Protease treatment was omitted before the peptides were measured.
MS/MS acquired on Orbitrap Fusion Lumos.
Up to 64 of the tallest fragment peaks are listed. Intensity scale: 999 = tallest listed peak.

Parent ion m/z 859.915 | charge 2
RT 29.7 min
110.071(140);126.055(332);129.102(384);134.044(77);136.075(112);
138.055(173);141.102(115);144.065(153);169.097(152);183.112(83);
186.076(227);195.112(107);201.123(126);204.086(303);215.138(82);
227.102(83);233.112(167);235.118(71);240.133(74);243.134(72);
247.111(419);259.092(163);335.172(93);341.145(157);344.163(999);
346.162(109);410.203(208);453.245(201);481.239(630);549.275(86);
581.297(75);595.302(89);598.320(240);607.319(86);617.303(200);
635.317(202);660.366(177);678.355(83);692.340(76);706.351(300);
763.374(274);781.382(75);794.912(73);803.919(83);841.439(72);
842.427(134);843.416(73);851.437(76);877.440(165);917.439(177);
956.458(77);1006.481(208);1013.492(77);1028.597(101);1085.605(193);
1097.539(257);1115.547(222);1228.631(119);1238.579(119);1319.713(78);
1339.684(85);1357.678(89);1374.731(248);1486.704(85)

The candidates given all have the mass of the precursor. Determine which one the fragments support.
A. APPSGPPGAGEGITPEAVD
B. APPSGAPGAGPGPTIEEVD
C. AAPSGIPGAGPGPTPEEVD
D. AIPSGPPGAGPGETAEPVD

B fits best.

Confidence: near certain
Labelled peaks: y1 (134.044), a2 (141.102), b2 (169.097), y2 (233.112), b4-H2O (335.172), b5 (410.203), a6 (453.245), b6 (481.239), a8 (607.319), b8-H2O (617.303), b8 (635.317), a9 (678.355), b9 (706.351), b10 (763.374), b11-H2O (842.427), b12 (917.439), y9 (956.458), y10 (1013.492), b14-H2O (1097.539), b14 (1115.547), b15 (1228.631), y13 (1238.579), b16-H2O (1339.684), b16 (1357.678), b17 (1486.704)